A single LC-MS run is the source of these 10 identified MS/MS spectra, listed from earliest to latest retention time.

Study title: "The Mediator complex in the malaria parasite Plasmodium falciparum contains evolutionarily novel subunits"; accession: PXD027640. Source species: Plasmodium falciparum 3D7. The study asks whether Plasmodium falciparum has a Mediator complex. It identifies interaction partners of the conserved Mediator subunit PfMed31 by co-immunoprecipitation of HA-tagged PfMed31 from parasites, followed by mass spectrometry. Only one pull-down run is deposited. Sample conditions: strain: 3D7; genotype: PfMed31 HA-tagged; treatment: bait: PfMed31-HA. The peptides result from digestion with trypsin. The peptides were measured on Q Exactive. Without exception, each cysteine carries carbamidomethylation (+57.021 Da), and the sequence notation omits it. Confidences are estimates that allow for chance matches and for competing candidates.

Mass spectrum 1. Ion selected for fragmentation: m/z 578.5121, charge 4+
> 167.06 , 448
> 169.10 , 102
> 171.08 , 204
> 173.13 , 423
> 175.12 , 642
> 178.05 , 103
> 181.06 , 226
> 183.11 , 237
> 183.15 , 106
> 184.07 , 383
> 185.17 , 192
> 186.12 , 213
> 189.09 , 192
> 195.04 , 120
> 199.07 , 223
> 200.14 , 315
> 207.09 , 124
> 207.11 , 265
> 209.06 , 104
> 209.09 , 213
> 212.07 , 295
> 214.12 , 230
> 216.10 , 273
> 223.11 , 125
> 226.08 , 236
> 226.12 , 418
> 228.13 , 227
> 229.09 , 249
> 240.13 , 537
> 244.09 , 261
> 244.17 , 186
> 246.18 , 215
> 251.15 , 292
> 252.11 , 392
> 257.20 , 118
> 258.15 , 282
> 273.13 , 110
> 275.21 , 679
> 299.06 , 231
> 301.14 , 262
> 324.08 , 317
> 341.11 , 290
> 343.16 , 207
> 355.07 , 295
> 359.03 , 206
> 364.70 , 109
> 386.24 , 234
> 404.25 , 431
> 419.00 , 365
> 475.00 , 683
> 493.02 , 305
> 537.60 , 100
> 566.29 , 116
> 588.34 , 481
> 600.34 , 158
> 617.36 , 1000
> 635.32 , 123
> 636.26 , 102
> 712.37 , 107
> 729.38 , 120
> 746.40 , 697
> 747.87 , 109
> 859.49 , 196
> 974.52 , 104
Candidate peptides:
- NNENTEDDKYNDLENVEKK (high)
Identified fragments: 617.36 -> y5+; 746.40 -> y6+; 275.21 -> y2+; 404.25 -> y3+; 212.07 -> b2-NH3+; 341.11 -> b3-NH3+; 229.09 -> b2+; 386.24 -> y3-H2O+; 343.16 -> internal NDL; 859.49 -> y7+; 600.34 -> y5-NH3+; 729.38 -> y6-NH3+; 257.20 -> y2-H2O+; 747.87 -> y12++; 364.70 -> y6-H2O++; 974.52 -> y8+

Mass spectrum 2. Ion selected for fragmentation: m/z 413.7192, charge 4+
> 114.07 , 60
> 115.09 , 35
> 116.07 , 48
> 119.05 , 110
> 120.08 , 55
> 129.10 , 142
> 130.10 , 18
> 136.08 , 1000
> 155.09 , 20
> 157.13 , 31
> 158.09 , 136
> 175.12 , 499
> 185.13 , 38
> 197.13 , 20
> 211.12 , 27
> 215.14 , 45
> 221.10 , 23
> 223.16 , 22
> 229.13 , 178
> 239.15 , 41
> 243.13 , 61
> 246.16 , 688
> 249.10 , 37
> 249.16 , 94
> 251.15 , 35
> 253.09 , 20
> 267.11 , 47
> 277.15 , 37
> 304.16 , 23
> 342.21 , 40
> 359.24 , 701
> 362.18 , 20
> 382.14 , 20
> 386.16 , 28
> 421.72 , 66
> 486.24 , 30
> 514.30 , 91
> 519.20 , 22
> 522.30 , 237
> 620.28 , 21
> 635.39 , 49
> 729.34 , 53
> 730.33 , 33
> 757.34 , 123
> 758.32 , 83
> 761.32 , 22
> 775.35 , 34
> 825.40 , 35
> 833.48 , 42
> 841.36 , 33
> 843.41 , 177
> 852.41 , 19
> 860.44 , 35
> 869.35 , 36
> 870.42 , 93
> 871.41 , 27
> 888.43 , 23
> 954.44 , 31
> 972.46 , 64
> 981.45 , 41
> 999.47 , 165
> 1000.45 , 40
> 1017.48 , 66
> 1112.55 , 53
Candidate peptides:
- QKDHEHLELYIAR (very high)
Identified fragments: 136.08 -> Imm-Y; 359.24 -> y3+; 246.16 -> y2+; 175.12 -> y1+; 522.30 -> y4+; 229.13 -> y2-NH3+; 999.47 -> b8-H2O+; 158.09 -> y1-NH3+; 757.34 -> b6-H2O+; 249.16 -> internal LY-CO; 870.42 -> b7-H2O+; 758.32 -> b6-NH3+; 1017.48 -> b8+; 243.13 -> internal LE; 120.08 -> b2-H2O++; 1112.55 -> b9-H2O+; 635.39 -> y5+; 267.11 -> internal HE; 215.14 -> internal LE-CO; 239.15 -> b2-H2O+; 1000.45 -> b8-NH3+; 342.21 -> y3-NH3+; 185.13 -> internal IA; 249.10 -> internal HE-H2O; 277.15 -> internal LY; 860.44 -> a7+; 251.15 -> internal HL; 775.35 -> b6+; 157.13 -> internal IA-CO; 871.41 -> b7-NH3+; 888.43 -> b7+; 223.16 -> internal HL-CO; 519.20 -> internal DHEH; 620.28 -> b5-H2O+; 382.14 -> internal DHE; 253.09 -> internal DH

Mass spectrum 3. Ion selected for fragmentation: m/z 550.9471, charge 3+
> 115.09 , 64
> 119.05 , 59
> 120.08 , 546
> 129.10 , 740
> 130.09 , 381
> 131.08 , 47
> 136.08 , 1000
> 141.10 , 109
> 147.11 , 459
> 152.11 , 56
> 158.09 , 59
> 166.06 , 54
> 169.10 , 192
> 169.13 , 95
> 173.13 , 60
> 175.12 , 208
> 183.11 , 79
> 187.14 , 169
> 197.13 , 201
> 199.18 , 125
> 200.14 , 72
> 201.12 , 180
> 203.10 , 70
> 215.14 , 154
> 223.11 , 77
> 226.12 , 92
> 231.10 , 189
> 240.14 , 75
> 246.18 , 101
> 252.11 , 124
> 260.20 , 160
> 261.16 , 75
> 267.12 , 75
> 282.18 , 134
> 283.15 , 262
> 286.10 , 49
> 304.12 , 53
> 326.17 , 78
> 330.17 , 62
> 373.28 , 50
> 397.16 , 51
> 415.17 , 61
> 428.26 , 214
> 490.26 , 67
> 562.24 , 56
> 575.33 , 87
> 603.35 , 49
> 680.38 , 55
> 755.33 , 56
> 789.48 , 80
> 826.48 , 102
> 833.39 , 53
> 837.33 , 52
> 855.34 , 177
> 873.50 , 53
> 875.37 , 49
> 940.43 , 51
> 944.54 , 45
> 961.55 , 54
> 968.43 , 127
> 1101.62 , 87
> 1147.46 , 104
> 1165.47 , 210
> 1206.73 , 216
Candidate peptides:
- YFHNYHSSEILLK (very high)
Identified fragments: 136.08 -> Imm-Y; 129.10 -> y1-H2O+; 120.08 -> Imm-F; 147.11 -> y1+; 130.09 -> y1-NH3+; 283.15 -> a2+; 1165.47 -> b9+; 187.14 -> y3++; 260.20 -> y2+; 1147.46 -> b9-H2O+; 789.48 -> y7+; 330.17 -> internal SEI; 415.17 -> internal HNY; 562.24 -> b4+; 304.12 -> internal SSE; 373.28 -> y3+; 286.10 -> internal SSE-H2O

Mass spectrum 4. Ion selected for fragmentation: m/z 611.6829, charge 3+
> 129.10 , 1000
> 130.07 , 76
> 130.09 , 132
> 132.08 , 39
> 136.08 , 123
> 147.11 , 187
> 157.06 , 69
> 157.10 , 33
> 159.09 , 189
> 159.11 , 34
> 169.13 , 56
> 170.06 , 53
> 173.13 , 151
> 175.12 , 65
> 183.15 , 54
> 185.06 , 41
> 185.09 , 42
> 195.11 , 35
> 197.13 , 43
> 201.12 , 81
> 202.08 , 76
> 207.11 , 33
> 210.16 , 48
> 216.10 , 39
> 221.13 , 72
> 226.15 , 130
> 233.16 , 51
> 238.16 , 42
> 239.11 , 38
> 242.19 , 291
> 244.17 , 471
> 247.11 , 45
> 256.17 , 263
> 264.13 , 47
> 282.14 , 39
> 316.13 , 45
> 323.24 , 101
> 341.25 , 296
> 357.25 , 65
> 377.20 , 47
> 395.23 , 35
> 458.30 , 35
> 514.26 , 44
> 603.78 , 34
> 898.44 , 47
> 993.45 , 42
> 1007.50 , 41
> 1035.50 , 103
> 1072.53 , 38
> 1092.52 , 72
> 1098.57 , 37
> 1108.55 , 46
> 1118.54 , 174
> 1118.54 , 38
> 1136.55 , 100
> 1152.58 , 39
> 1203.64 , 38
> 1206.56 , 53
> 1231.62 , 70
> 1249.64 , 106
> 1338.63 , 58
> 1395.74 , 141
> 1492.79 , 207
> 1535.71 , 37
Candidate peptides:
- LKVPPSINQFNHTLPK (very high)
Identified fragments: 129.10 -> y1-H2O+; 244.17 -> y2+; 341.25 -> b3+; 242.19 -> b2+; 1492.79 -> y13+; 147.11 -> y1+; 1395.74 -> y12+; 130.09 -> y1-NH3+; 226.15 -> y2-H2O+; 323.24 -> b3-H2O+; 357.25 -> y3+; 264.13 -> internal PPS-H2O; 282.14 -> internal PPS; 1098.57 -> y9+; 395.23 -> internal PPSI; 458.30 -> y4+

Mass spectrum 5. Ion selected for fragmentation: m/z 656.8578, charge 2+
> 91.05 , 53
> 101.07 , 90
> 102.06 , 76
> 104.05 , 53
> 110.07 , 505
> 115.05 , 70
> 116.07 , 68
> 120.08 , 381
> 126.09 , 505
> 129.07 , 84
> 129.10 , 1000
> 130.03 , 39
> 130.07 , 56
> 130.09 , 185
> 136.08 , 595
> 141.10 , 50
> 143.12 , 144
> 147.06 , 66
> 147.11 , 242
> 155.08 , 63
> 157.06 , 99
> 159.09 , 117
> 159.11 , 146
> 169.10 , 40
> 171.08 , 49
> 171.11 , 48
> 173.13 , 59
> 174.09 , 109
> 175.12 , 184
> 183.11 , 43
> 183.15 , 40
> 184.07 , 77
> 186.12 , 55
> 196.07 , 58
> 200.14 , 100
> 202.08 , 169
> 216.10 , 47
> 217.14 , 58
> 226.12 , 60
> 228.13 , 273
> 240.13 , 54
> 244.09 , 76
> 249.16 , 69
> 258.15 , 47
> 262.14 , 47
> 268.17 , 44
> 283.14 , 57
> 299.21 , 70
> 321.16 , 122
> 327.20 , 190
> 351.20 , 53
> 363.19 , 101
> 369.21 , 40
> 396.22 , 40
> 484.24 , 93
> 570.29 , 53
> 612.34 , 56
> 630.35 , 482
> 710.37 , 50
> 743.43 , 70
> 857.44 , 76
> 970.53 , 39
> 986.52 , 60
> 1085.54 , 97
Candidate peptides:
- VKDIFKEFMR (high)
Identified fragments: 120.08 -> Imm-F; 175.12 -> y1+; 1085.54 -> y8+; 102.06 -> Imm-E; 857.44 -> y6+; 104.05 -> Imm-M; 710.37 -> y5+; 970.53 -> y7+

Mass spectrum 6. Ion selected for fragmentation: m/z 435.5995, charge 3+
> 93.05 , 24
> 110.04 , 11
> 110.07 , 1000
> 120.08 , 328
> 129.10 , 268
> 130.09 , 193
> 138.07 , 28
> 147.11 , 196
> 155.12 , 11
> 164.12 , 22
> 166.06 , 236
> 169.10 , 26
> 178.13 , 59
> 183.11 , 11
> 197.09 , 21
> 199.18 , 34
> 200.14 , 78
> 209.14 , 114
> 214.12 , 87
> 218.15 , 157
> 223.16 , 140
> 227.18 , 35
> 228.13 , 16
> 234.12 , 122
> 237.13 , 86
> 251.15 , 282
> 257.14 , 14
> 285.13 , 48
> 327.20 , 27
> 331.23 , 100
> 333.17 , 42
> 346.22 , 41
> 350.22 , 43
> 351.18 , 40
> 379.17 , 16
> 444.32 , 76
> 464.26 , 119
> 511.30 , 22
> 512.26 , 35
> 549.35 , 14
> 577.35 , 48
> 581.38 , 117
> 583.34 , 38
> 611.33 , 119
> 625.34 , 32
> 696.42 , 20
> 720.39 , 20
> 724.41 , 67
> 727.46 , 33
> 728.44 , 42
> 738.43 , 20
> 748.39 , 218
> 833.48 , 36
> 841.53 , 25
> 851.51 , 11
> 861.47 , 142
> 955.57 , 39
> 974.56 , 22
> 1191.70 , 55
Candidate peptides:
- IHVNLFHILAK (very high)
Identified fragments: 110.07 -> Imm-H; 120.08 -> Imm-F; 251.15 -> b2+; 129.10 -> y1-H2O+; 147.11 -> y1+; 130.09 -> y1-NH3+; 218.15 -> y2+; 861.47 -> b7+; 223.16 -> a2+; 464.26 -> b4+; 581.38 -> y5+; 209.14 -> internal HV-CO; 331.23 -> y3+; 214.12 -> internal VN; 237.13 -> internal HV; 200.14 -> y2-H2O+; 444.32 -> y4+; 724.41 -> b6+; 1191.70 -> y10+; 285.13 -> internal FH; 577.35 -> b5+; 350.22 -> b3+; 728.44 -> y6+; 351.18 -> internal HVN; 955.57 -> y8+; 833.48 -> a7+; 227.18 -> internal IL; 512.26 -> internal NLFH; 199.18 -> internal IL-CO; 327.20 -> internal VNL; 841.53 -> y7+; 974.56 -> b8+; 511.30 -> internal LFHI; 696.42 -> a6+; 228.13 -> internal NL; 549.35 -> a5+; 257.14 -> internal FH-CO

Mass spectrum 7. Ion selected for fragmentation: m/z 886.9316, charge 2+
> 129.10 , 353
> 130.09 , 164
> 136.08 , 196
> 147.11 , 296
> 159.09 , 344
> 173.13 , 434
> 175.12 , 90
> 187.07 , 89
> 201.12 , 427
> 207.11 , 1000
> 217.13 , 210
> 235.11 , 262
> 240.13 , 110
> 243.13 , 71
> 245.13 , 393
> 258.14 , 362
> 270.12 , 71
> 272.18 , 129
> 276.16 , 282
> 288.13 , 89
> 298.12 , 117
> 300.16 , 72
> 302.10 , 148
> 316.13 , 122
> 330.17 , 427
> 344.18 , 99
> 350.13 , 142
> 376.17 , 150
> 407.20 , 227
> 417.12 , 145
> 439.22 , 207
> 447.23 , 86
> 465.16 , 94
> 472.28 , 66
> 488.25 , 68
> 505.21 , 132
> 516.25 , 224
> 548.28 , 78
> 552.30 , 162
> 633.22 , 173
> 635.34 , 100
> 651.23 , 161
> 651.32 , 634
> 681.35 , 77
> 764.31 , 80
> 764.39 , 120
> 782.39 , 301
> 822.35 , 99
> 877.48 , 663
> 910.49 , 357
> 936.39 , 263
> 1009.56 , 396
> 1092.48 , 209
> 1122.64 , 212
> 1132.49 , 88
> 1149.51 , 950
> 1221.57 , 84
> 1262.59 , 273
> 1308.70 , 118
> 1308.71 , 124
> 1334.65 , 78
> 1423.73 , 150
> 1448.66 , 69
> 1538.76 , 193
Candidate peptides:
- SFDDGEIVKTELYEK (very high)
Identified fragments: 207.11 -> a2+; 1009.56 -> y8+; 258.14 -> y2-H2O+; 910.49 -> y7+; 129.10 -> y1-H2O+; 782.39 -> y6+; 147.11 -> y1+; 276.16 -> y2+; 235.11 -> b2+; 1122.64 -> y9+; 439.22 -> y3+; 136.08 -> Imm-Y; 1538.76 -> y13+; 633.22 -> b6-H2O+; 130.09 -> y1-NH3+; 552.30 -> y4+; 651.23 -> b6+; 1423.73 -> y12+; 302.10 -> internal DGE; 417.12 -> internal DDGE; 350.13 -> b3+; 1308.71 -> y11+; 764.39 -> y6-H2O+; 344.18 -> internal TEL; 465.16 -> b4+; 187.07 -> internal GE; 447.23 -> y7-NH3++; 1221.57 -> b11+; 764.31 -> b7+; 1334.65 -> b12+; 681.35 -> y5+; 300.16 -> internal GEI; 243.13 -> internal EI; 472.28 -> internal KTEL

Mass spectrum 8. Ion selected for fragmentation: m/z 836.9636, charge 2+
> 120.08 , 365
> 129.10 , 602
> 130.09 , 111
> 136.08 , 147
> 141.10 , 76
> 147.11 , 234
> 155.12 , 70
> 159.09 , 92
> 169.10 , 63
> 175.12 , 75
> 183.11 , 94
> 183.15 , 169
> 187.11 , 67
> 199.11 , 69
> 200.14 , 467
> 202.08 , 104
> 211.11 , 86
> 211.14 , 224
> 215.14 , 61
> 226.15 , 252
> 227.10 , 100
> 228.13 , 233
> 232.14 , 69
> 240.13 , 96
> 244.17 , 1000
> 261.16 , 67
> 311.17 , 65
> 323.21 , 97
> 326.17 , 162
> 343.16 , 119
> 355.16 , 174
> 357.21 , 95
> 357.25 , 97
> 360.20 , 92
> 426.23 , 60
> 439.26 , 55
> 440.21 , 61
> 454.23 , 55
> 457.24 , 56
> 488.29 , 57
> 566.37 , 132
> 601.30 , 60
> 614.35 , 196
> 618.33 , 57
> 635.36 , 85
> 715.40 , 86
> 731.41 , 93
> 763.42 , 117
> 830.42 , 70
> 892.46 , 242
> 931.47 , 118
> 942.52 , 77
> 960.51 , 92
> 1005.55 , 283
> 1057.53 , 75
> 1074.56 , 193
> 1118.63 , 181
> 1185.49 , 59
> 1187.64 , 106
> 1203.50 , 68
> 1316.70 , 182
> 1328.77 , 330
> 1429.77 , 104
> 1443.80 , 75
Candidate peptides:
- KLDNFLTQNIEIPK (very high)
Identified fragments: 244.17 -> y2+; 129.10 -> y1-H2O+; 120.08 -> Imm-F; 226.15 -> y2-H2O+; 147.11 -> y1+; 1074.56 -> b9+; 1316.70 -> b11+; 343.16 -> internal LDN; 130.09 -> y1-NH3+; 1187.64 -> b10+; 1429.77 -> b12+; 357.25 -> y3+; 357.21 -> b3+; 731.41 -> b6+; 960.51 -> b8+; 942.52 -> y8+; 1057.53 -> b9-NH3+; 601.30 -> b5-NH3+; 618.33 -> b5+; 457.24 -> internal LTQN; 454.23 -> b4-NH3+

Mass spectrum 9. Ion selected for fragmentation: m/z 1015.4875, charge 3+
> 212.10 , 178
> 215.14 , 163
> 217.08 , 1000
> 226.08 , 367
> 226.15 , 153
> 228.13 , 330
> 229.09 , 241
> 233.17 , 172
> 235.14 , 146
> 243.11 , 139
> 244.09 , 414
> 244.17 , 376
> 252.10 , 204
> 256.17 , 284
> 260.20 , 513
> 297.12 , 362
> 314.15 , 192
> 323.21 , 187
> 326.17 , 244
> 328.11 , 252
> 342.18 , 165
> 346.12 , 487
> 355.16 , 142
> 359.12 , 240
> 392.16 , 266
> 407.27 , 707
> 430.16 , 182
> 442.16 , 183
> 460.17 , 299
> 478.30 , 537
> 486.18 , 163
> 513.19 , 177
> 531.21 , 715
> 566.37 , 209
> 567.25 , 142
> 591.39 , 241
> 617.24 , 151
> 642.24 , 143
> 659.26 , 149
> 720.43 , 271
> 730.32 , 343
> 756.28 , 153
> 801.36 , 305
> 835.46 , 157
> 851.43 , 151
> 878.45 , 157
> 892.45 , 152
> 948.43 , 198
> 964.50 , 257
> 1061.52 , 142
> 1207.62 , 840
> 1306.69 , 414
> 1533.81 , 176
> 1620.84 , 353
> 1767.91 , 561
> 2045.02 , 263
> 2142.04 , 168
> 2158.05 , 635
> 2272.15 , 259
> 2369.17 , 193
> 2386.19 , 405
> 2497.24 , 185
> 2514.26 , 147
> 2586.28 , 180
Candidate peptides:
- TDENAQNLNNYFSNLVKDEDELAFIK (very high)
Identified fragments: 217.08 -> b2+; 1207.62 -> y10+; 531.21 -> b5+; 407.27 -> y3+; 1767.91 -> y15+; 478.30 -> y4+; 260.20 -> y2+; 346.12 -> b3+; 244.09 -> internal EN; 1306.69 -> y11+; 2386.19 -> y20+; 226.08 -> internal EN-H2O; 1620.84 -> y14+; 228.13 -> internal NL; 460.17 -> b4+; 720.43 -> y6+; 392.16 -> internal NNY; 2045.02 -> y17+; 2272.15 -> y19+; 964.50 -> y8+; 328.11 -> b3-H2O+; 591.39 -> y5+; 229.09 -> internal NN; 359.12 -> internal DEN; 2369.17 -> y20-NH3+; 314.15 -> internal NAQ; 2497.24 -> y21-NH3+; 442.16 -> b4-H2O+; 430.16 -> internal DENA; 513.19 -> b5-H2O+; 1533.81 -> y13+; 2142.04 -> y18-NH3+; 342.18 -> internal NLN; 835.46 -> y7+; 756.28 -> b7-NH3+; 659.26 -> b6+; 2514.26 -> y21+; 642.24 -> b6-NH3+; 1061.52 -> y9-H2O+; 243.11 -> internal QN

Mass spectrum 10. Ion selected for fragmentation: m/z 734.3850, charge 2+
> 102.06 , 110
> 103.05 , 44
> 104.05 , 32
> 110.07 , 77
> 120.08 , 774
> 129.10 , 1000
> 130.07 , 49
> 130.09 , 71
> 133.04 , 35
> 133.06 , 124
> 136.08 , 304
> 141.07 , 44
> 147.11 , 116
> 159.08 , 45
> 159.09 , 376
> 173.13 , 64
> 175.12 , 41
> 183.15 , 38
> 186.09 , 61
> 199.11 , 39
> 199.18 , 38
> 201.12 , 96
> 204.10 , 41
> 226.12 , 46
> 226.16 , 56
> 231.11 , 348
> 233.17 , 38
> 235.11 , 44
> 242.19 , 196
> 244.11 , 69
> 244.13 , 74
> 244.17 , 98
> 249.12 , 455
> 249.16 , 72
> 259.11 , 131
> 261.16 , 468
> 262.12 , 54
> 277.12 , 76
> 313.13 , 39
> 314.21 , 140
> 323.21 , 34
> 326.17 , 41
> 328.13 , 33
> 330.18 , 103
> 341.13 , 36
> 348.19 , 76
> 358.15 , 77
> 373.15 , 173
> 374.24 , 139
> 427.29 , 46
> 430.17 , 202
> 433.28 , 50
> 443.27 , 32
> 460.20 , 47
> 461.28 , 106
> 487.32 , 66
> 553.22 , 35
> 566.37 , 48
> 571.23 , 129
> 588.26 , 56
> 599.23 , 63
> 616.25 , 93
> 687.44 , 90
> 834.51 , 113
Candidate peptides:
- EFNGWFSLLLKN (very high)
Identified fragments: 120.08 -> Imm-F; 261.16 -> y2+; 249.12 -> a2+; 159.09 -> Imm-W; 430.17 -> b4-H2O+; 242.19 -> internal LK; 373.15 -> b3-H2O+; 314.21 -> internal SLL; 374.24 -> y3+; 259.11 -> b2-H2O+; 133.06 -> y1+; 834.51 -> y7+; 102.06 -> a1+; 461.28 -> internal FSLL; 330.18 -> internal FSL-H2O; 201.12 -> internal SL; 616.25 -> b5-H2O+; 687.44 -> y6+; 358.15 -> internal NGW; 348.19 -> internal FSL; 277.12 -> b2+; 244.13 -> y2-NH3+; 244.11 -> internal GW; 487.32 -> y4+; 173.13 -> internal SL-CO; 262.12 -> internal FN; 427.29 -> internal SLLL; 235.11 -> internal FS